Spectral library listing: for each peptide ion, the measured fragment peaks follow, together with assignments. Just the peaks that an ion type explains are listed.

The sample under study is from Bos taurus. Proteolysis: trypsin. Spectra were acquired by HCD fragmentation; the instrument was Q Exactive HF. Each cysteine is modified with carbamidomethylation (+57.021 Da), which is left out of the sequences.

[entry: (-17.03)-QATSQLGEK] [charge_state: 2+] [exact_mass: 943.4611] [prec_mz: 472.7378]
# mz	Relative	Annotation
129.102	100	y_1-H2O
130.087	29	y_1-NH3
147.113	84	y_1
155.081	21	a_2
276.157	15	y_2
284.124	15	b_3
333.177	31	y_3
446.265	21	y_4
556.303	12	y_5-H2O
557.293	19	y_5-NH3
661.351	33	y_6
END
Reliability: confident

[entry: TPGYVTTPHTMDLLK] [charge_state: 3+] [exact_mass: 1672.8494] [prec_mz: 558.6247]
# mz	Relative	Annotation
110.071	100	immonium H
129.102	81	y_1-H2O
130.086	28	y_1-NH3
136.076	28	immonium Y
147.113	83	y_1
171.113	47	a_2
199.109	27	b_2
228.134	89	a_3
260.198	26	y_2
300.155	35	internal TTP
318.143	22	internal PGY
477.755	33	y_8 2+
703.366	24	y_6-NH3
720.396	22	y_6
857.456	18	y_7
954.510	48	y_8
1156.607	22	y_10
END
Reliability: confident